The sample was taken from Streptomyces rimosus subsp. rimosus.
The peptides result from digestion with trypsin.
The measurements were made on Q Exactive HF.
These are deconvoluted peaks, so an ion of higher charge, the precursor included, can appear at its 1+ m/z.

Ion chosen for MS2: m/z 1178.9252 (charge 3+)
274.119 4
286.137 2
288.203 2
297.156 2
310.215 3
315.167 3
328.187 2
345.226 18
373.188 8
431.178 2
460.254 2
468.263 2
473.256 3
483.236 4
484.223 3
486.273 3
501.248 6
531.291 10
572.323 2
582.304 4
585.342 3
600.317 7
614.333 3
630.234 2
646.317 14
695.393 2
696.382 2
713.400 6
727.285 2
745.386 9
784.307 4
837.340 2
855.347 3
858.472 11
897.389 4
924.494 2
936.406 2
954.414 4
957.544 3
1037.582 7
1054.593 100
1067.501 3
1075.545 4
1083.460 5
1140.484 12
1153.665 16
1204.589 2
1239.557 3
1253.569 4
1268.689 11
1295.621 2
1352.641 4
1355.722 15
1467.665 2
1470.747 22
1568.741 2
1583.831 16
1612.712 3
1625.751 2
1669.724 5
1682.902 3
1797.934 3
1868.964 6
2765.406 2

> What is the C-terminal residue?
Arginine (R).

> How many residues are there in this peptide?
The peptide is 35 residues long.

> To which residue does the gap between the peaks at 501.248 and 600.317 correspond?
Measured gap 99.069 versus residue mass 99.068: a match to valine (V).

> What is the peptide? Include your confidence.
VQSWVIGPGIGDDGDAVADVLDSDVPVLVDADGLR, probability 99%

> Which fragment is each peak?
internal-SW = 274.119 | y2 = 288.203 | b3-H2O = 297.156 | internal-PVL = 310.215 | b3 = 315.167 | internal-DVL = 328.187 | y3 = 345.226 | internal-SWV = 373.188 | internal-LDSD = 431.178 | y4 = 460.254 | a4 = 473.256 | b4-H2O = 483.236 | b4-NH3 = 484.223 | internal-SWVI = 486.273 | b4 = 501.248 | y5 = 531.291 | a5 = 572.323 | b5-H2O = 582.304 | b5 = 600.317 | y6 = 646.317 | b6-H2O = 695.393 | b6 = 713.400 | y7 = 745.386 | y8 = 858.472 | b9 = 924.494 | y9 = 957.544 | b10 = 1037.582 | y10 = 1054.593 | y11 = 1153.665 | y12 = 1268.689 | y13 = 1355.722 | y14 = 1470.747 | y15 = 1583.831 | y16 = 1682.902 | y17 = 1797.934 | y18 = 1868.964